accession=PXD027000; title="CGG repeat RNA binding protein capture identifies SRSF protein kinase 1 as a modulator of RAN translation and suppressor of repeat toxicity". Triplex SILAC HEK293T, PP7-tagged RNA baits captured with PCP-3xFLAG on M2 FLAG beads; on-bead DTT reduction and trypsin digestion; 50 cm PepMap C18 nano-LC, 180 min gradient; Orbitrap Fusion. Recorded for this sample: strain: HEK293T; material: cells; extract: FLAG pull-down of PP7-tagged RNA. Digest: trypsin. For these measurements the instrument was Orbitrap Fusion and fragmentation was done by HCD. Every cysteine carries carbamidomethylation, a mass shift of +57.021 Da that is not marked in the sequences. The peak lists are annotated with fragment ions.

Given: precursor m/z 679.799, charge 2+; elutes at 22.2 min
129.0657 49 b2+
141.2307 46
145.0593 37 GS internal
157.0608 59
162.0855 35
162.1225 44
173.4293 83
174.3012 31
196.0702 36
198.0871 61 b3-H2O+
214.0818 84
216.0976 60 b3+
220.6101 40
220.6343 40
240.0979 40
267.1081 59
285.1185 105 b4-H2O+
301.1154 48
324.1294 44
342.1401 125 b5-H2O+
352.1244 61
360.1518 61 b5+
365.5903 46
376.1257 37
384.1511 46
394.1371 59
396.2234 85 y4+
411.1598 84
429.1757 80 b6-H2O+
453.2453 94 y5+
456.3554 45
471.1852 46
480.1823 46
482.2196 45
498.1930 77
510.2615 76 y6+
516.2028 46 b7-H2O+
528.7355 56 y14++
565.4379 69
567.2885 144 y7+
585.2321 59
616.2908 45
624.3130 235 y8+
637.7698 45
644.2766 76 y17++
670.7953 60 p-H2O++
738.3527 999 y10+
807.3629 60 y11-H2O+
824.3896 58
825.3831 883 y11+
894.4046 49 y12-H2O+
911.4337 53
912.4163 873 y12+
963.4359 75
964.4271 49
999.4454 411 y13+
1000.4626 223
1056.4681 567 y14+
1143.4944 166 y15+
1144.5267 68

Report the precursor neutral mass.
The m/z less the proton mass (1.00728), all multiplied by 2, is 1357.583 Da.

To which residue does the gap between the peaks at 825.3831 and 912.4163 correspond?
Gap: 87.0332 | Match: serine (S) | Residue mass: 87.0320

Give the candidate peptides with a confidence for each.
{"AGSSGSSSGGGGGGPGGR[+10.0083]": 0.99}